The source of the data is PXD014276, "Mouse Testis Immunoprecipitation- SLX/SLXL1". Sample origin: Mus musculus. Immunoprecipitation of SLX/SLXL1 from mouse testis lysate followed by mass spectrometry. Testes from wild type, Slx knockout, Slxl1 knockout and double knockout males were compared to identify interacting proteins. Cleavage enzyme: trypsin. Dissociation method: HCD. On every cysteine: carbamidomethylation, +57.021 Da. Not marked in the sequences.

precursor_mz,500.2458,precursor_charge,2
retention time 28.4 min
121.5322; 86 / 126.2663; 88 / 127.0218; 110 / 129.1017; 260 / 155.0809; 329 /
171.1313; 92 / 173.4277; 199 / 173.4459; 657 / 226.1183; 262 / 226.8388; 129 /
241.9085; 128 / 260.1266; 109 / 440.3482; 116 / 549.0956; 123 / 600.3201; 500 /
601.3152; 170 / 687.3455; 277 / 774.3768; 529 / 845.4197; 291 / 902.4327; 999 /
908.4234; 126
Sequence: PGASSPSRPGS
Probability correct: 99%
Other possibilities: none
Elemental formula: C40H66N14O16
Calculated mass: 998.4781 Da
Share of listed intensity explained: 59%
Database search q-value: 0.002
Observed mass: 998.477 Da
Fragment assignments:
ion	m/z
y3 +PGS	260.1266
y6 +PSR	600.3201
y7 +S	687.3455
y8 +S	774.3768
y9 +A	845.4197
y10 +G	902.4327
b2 +PG	155.0809
b3 +A	226.1183